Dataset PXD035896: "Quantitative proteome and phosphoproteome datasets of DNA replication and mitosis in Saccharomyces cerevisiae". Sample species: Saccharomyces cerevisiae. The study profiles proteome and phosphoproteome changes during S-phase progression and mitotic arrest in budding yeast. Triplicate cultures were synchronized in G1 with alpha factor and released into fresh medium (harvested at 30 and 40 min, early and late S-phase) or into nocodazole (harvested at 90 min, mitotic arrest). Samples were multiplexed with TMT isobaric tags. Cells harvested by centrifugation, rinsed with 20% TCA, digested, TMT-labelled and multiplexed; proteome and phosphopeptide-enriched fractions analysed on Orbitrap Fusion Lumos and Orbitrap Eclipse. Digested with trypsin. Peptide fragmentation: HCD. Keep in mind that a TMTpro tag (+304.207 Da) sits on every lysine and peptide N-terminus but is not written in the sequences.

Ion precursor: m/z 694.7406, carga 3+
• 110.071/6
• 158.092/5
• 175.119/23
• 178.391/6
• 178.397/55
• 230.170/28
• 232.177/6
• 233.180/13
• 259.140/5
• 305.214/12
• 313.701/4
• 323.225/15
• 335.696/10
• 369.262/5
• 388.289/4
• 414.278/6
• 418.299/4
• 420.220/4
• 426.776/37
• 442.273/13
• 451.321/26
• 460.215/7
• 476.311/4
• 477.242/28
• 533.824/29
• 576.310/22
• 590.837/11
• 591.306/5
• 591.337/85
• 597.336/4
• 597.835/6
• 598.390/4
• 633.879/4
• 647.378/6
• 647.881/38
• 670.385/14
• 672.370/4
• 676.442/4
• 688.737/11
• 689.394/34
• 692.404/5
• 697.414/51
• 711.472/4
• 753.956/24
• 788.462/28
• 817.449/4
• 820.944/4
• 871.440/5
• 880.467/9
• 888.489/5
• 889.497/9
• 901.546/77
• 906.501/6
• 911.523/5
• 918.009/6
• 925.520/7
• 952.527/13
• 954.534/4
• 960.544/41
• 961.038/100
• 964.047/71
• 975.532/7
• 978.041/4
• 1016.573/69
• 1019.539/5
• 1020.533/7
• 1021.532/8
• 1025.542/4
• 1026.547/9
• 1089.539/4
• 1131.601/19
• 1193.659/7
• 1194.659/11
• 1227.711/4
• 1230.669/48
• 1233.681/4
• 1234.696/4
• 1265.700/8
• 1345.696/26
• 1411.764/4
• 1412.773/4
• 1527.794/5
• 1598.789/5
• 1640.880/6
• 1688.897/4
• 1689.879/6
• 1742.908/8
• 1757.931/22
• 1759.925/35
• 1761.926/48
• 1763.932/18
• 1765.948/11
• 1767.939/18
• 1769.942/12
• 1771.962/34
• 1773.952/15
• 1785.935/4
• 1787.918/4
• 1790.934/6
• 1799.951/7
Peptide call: KDVDDIVLVGGSTR
Chance of being right: 0.99
Elemental formula: C78[13C]14H158N20[15N]4O29; Calculated monoisotopic mass: 2081.1978 Da; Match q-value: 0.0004; Protein: Endoplasmic reticulum chaperone BiP (KAR2, P16474); Protein positions: 374-387; Observed mass: 2081.200 Da
Marked peaks:
ion	m/z
y1	175.119
y4	420.220
y5	477.242
y6	576.310
y7	689.394
y8	788.462
y9	901.546
y10	1016.573
y11	1131.601
y12	1230.669
y13	1345.696
b1²⁺	369.262
b2²⁺	426.776
b3²⁺	476.311
b4²⁺	533.824
b5²⁺	591.337
b6²⁺	647.881
b7²⁺	697.414
b8²⁺	753.956
y1-NH3	158.092
y2-NH3	259.140
y5-NH3	460.215
y7-NH3	672.370
y9-H2O²⁺	442.273
precursor-H2O³⁺	688.737
intact tag	305.214